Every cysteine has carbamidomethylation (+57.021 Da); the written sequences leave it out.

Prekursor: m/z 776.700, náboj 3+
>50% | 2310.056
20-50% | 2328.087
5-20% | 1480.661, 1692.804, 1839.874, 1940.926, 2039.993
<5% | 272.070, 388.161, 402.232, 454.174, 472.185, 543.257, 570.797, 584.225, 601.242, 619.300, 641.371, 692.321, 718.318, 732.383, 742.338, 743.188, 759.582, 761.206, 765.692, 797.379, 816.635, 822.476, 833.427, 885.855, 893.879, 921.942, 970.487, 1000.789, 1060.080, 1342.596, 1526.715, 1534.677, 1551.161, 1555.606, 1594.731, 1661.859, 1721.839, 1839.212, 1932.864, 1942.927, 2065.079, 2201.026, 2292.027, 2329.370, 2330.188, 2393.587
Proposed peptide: QCVTFVLHEEDHTLGNCLR
ID confidence: 0.99
PTMs: only the fixed ones; Calculated monoisotopic mass: 2327.0787 Da; Intensity explained: 42%; Cleavages seen: 11 of 18; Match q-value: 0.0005; Protein's organism: Mus musculus; Observed mass: 2327.078 Da
Fragment annotation: y5 at 619.300 | y6 at 732.383 | y7 at 833.427 | y8 at 970.487 | y9++ at 543.257 | y12 at 1480.661 | y13++ at 797.379 | y14 at 1692.804 | y15 at 1839.874 | y16 at 1940.926 | y17 at 2039.993 | b3 at 388.161 | b2-NH3 at 272.070 | b4-NH3 at 472.185 | b6-NH3 at 718.318 | precursor at 2328.087

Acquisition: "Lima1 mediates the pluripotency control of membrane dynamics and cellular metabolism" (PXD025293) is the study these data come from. Material from Mus musculus was analysed. The sample: treatment: proximity-dependent biotinylation of Lima1 interactors; extract: anti-biotin antibody enrichment of biotinylated peptides. Peptides were generated by digestion with trypsin. The mass spectrometer used for acquisition was timsTOF Pro. Peaks come from MaxQuant's processed lists, in which most multiply charged fragments are given as 1+.